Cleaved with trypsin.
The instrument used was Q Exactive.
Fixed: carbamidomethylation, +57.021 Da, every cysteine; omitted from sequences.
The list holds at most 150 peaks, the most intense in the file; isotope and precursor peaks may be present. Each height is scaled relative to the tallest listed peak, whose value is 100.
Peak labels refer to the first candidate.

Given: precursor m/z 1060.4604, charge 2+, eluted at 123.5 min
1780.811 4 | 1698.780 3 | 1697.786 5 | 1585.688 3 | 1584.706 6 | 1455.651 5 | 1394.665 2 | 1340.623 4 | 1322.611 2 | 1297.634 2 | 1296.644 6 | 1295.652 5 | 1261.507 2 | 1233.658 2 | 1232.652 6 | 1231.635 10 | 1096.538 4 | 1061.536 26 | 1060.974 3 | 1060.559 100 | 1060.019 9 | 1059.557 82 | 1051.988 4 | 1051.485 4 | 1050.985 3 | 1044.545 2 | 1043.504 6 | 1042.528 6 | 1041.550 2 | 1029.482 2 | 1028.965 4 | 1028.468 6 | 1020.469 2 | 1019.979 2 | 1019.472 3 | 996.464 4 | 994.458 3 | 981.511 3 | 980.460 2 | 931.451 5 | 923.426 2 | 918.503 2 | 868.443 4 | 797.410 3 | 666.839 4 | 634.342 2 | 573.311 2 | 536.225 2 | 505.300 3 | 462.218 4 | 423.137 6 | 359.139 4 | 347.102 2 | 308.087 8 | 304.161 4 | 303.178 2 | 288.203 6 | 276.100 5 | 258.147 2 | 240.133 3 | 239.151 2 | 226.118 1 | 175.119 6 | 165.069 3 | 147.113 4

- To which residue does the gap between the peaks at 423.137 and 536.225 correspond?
  Here the gap is 113.088, a match for leucine or isoleucine (L/I) with its residue mass of 113.084.

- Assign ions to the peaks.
  y1: 147.11
y4: 505.30
y5: 634.34
y6: 797.41
y7: 868.44
y8: 981.51
y9: 1096.54
y11: 1340.62
y12: 1455.65
y13: 1584.71
y14: 1697.79
b2: 276.10
b3: 423.14
b4: 536.23
y11-H2O: 1322.61
y15-CH4SO: 1780.81
b3-CH4SO: 359.14
y14 iso1: 1698.78

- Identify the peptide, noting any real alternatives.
  M[Oxidation]QM[Oxidation]LEDEDDLAYETEKK
Assignment confidence: almost certain

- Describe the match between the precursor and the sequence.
  The theoretical value, m/z 1060.4559, yields a relative error of +4.2 ppm.

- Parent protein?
  Cytoplasmic dynein 1 heavy chain 1 (dync1h1, Q2LEK1), residues 4345 to 4361.